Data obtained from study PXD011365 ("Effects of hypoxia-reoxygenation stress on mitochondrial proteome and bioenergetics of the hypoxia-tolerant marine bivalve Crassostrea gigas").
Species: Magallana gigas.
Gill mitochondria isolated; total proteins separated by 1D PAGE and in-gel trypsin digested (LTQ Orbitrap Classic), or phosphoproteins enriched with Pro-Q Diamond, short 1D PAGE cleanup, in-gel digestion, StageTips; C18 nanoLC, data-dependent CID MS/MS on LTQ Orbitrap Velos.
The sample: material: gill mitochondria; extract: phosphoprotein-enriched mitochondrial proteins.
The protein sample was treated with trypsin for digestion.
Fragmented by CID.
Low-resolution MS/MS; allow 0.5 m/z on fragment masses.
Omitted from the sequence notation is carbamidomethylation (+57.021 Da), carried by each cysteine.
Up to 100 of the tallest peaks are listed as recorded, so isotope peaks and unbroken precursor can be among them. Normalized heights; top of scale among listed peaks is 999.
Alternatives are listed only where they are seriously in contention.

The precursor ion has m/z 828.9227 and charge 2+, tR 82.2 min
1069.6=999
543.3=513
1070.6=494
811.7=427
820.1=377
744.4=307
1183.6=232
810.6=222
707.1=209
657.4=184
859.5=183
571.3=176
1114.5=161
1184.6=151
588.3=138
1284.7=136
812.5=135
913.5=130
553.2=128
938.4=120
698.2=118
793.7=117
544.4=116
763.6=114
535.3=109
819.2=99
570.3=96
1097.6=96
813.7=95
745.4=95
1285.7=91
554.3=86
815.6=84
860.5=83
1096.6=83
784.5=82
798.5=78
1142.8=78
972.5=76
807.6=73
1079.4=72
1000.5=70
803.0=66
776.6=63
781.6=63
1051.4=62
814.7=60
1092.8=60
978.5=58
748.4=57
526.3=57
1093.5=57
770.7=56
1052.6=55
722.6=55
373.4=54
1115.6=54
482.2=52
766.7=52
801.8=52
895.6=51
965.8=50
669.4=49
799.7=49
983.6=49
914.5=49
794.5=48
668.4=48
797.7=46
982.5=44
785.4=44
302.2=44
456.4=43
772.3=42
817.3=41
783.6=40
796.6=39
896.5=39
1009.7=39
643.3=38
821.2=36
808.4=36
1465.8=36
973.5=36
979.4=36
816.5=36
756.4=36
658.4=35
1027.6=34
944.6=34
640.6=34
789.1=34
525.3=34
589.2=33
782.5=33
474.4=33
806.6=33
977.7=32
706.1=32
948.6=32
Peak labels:
y5	543.3
y6 +N	657.4
y7 +S	744.4
y8 +D	859.5
y10 +PL	1069.6
y10 2+	535.3
y11 +N	1183.6
y12 +T	1284.7
y14 2+ +GA	707.1
y15 2+ +L	763.6
b3 +MLG	302.2
b5 +AT	474.4
b6 +N	588.3
b8 +PL	798.5
b9 +D	913.5
b10 +S	1000.5
b11 +N	1114.5
y5-H2O	525.3
y10-NH3	1052.6
b5-H2O	456.4
b6-H2O	570.3
b6-NH3	571.3
b7-NH3	668.4
b10-H2O	982.5
b11-H2O	1096.6
b15-NH3	1465.8
p-H2O 2+	820.1
y5 13C	544.4
b6 13C	589.2
y6 13C	658.4
y7 13C	745.4
b8 13C	799.7
y8 13C	860.5
b9 13C	914.5
y10 13C	1070.6
b11 13C	1115.6
y11 13C	1184.6
y12 13C	1285.7
Top candidate: MLGATNPLDSNPGTIR (prob. 99%)
Modified residues: none
Calculated mass: 1655.8301 Da
Error: +0.4 ppm
Neutral mass: 1655.831 Da